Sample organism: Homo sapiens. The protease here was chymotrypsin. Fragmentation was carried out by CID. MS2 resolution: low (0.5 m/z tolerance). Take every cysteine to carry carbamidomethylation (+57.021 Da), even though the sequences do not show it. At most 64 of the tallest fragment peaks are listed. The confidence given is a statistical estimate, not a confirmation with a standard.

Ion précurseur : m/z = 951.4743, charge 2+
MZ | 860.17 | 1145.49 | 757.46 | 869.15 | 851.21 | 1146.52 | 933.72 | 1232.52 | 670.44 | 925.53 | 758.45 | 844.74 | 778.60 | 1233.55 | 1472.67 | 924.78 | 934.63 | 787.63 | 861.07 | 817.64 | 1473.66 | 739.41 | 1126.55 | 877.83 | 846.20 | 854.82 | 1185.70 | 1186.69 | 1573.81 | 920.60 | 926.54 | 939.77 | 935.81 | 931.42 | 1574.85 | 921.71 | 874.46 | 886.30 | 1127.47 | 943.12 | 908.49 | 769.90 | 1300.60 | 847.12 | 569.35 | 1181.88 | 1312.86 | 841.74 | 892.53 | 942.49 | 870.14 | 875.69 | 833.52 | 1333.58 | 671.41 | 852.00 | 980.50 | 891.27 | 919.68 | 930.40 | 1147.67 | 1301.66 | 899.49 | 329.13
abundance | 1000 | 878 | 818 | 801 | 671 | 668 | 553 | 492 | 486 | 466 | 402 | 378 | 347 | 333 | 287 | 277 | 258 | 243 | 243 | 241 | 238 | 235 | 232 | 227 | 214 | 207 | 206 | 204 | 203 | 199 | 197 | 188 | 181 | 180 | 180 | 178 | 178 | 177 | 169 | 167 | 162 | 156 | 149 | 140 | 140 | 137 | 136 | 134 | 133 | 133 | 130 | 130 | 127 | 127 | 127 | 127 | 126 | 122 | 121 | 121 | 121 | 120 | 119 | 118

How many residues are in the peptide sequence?
17 residues.

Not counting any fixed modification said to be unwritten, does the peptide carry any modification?
No.

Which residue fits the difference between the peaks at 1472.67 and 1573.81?
The step is 101.14; threonine (T) has residue mass 101.05 and matches it.

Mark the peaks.
329.13: y2 +YF, 846.20: y7, 851.21: y15^2+, 1185.70: b11, 1300.60: b12 +D, 1472.67: b14 +TA, 1573.81: b15 +T, 869.15: b16^2+ +Y, 942.49: parent-18^2+, 847.12: y7 M+1, 1301.66: b12 M+1, 1574.85: b15 M+1

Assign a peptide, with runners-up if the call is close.
1) TVDLKTSLPTEDTATYF: firm

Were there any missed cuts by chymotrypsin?
2, on the C-terminal side of L4 and Y16.

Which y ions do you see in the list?
y2, y7 and y15.

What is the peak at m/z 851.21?
m/z: 851.21 | Ion: y15^2+ | Description: the last 15 residues (DLKTSLPTEDTATYF), charge 2+